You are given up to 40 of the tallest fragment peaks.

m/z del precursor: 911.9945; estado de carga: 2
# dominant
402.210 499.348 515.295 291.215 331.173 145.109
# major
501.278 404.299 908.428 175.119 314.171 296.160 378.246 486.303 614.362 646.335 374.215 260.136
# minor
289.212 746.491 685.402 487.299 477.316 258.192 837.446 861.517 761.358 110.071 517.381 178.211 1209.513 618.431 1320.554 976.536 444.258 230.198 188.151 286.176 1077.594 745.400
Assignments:
  291.215 y_1
  378.246 y_2
  477.316 y_3
  837.446 y_7
  331.173 b_2
  444.258 b_3
  501.278 b_4
  614.362 b_5
  685.402 b_6
  188.151 a_1
  145.109 intact tag
Likeliest peptide: (+144.10)-ADIGIAMGITGSDVSK(+144.10)
Estimated confidence: near certain, 99%
Elemental formula: C72[13C]6H135N19[15N]2O26S
Theoretical neutral mass: 1821.9750 Da
Intensity explained: 33%
Backbone bonds with an ion: 9 of 15
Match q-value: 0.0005
Protein: Sodium/potassium-transporting ATPase subunit alpha-4 (Atp1a4, Q9WV27)
Location: 737-752
Protein's organism: Mus musculus
Neutral mass: 1821.974 Da

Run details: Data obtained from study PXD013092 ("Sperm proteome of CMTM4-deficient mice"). The specimen is from Mus musculus. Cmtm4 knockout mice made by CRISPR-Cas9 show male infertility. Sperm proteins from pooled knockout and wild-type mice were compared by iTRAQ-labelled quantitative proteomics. Sample details: material: sperm; itraq mix: Cmtm4 knockout and wild type. Proteins were digested with trypsin. The mass spectrometer was Q Exactive.